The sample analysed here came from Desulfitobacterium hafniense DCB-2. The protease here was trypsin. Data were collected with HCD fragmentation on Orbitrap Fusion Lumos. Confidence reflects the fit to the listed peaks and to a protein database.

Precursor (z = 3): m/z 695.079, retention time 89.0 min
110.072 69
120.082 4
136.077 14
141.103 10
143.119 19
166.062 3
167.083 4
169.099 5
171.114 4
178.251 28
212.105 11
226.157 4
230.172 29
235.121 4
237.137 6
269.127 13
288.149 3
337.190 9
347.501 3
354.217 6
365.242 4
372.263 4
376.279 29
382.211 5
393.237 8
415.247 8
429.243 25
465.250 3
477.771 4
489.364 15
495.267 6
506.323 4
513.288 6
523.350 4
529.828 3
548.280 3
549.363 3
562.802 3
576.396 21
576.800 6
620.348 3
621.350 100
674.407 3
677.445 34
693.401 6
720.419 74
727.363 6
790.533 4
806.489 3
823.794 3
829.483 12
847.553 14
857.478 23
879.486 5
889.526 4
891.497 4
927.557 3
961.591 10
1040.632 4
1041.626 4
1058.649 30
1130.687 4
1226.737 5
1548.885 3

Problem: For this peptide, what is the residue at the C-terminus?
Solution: Lysine (K)

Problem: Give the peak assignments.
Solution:
  110.072 imm. H
  136.077 imm. Y
  141.103 internal-PA-28
  143.119 internal-GL-28
  169.099 internal-PA
  171.114 internal-GL
  212.105 internal-PN
  230.172 cleaved tag
  235.121 internal-HP
  237.137 internal-VH
  269.127 internal-PNG
  365.242 a1
  376.279 y1
  382.211 internal-PNGL
  393.237 b1
  429.243 b5^2+
  465.250 internal-IDVH
  477.771 b6^2+
  489.364 y2
  506.323 b2
  513.288 b7^2+
  529.828 y8^2+
  576.396 y3
  621.350 b3
  677.445 y4
  720.419 b4
  790.533 y5
  829.483 a5
  847.553 y6
  857.478 b5
  961.591 y7
  1040.632 y8-18
  1041.626 y8-17
  1058.649 y8
  1226.737 y10

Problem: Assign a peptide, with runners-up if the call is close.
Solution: [+229.1629]-YIDVHPAPNGLTSLK[+229.1629]
Confidence in the match: 99%

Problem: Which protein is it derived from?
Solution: HTH-type transcriptional regulatory protein TyrR (Dhaf_4639, B8FXN8), residues 512 to 526.

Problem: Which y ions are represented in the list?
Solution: y1, y2, y3, y4, y5, y6, y7, y8 and y10.